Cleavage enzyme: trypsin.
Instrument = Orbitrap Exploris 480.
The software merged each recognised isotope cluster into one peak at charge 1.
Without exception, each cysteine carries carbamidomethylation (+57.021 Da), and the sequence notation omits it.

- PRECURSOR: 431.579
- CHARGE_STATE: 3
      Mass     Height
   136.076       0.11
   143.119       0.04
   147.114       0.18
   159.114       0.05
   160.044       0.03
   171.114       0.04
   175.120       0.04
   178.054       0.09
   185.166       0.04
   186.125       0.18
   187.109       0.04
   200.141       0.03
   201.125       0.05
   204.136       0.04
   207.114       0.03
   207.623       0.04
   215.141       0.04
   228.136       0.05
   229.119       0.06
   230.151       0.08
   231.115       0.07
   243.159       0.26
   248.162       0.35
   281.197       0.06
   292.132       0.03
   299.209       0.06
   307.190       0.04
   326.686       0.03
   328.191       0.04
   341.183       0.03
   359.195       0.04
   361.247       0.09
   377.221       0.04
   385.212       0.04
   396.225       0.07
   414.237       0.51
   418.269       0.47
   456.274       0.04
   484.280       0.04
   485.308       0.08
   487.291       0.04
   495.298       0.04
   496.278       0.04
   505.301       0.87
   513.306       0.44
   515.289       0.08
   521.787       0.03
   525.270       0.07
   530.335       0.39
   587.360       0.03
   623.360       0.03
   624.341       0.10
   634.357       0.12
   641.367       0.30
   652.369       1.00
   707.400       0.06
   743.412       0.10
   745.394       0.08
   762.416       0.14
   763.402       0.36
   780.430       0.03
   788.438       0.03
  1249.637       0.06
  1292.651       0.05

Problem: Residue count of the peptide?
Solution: It has 12 residues.

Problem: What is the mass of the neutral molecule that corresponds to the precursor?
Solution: Using (m/z − 1.00728) × 3, the mass is 1291.715 Da.

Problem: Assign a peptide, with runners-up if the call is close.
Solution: GKLDVQFSGLTK
Probability correct: 99%
Other contenders: none close

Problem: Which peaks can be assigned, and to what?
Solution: 652.369 (y6), 505.301 (y5), 414.237 (b4), 418.269 (y4), 513.306 (b5), 763.402 (y7-NH3), 248.162 (y2), 641.367 (b6), 147.114 (y1), 186.125 (b2), 762.416 (y7-H2O), 634.357 (y6-H2O), 624.341 (b6-NH3), 361.247 (y3), 485.308 (a5), 230.151 (y2-H2O), 396.225 (b4-H2O), 299.209 (b3), 229.119 (internal LD), 281.197 (b3-H2O), 201.125 (y4-NH3^2), 228.136 (internal VQ), 215.141 (internal LT), 487.291 (y5-H2O), 359.195 (internal SGLT), 143.119 (internal GL-CO), 207.623 (b4^2), 171.114 (internal GL), 495.298 (b5-H2O), 328.191 (internal LDV), 496.278 (b5-NH3), 292.132 (internal FSG), 780.430 (y7), 200.141 (internal VQ-CO), 326.686 (y6^2), 788.438 (b7), 623.360 (b6-H2O)

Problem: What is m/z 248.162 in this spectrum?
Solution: m/z 248.162 is assigned as y2, that is, the last 2 residues (TK), charge 1+.